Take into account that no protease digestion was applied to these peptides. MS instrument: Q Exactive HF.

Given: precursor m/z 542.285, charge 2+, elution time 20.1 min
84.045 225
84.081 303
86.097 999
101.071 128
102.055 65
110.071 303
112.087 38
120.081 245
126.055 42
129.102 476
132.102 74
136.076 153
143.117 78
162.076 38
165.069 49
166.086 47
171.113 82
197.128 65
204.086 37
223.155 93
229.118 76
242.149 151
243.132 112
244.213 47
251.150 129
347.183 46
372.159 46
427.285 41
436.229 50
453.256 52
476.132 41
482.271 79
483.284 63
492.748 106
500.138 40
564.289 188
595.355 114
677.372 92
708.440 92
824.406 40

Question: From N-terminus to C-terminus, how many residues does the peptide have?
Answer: A total of 9 residues.

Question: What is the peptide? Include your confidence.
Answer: HINAQIM(+15.99)QL
How sure: very high

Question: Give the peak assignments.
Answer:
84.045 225 imm Q-17
84.081 303 none
86.097 999 imm L/I
101.071 128 imm Q
102.055 65 none
110.071 303 imm H
112.087 38 none
120.081 245 none
126.055 42 none
129.102 476 none
132.102 74 y1
136.076 153 none
143.117 78 none
162.076 38 none
165.069 49 none
166.086 47 none
171.113 82 none
197.128 65 none
204.086 37 none
223.155 93 a2
229.118 76 none
242.149 151 y2-18
243.132 112 y2-17
244.213 47 none
251.150 129 b2
347.183 46 b3-18
372.159 46 none
427.285 41 none
436.229 50 b4
453.256 52 none
476.132 41 none
482.271 79 none
483.284 63 none
492.748 106 none
500.138 40 none
564.289 188 b5
595.355 114 none
677.372 92 b6
708.440 92 none
824.406 40 b7

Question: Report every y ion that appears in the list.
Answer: y1.

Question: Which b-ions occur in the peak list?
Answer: b2, b4, b5, b6 and b7.

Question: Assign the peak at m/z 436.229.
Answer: The peak at m/z 436.229 belongs to b4, i.e. the first 4 residues (HINA), charge 1+.

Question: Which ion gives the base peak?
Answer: mz=86.097; ion=imm L/I; description=the immonium ion of leucine or isoleucine